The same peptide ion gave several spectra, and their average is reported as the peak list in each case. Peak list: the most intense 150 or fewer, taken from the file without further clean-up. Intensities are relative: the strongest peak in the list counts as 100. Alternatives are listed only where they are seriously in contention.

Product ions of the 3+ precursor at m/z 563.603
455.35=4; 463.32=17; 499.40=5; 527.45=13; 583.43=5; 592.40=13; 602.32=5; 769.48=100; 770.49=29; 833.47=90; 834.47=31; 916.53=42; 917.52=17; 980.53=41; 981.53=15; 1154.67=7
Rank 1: VEEITHFPEM(+15.99)LDGR (uncertain, 60%)
Ions assigned:
  833.47 y7
  980.53 y8 +F
  834.47 y7 iso1
  981.53 y8 iso1

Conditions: This sample is of Zea mays origin. Ion dissociation was performed by HCD. Fragments were measured at unit resolution, so match them within 0.5 m/z.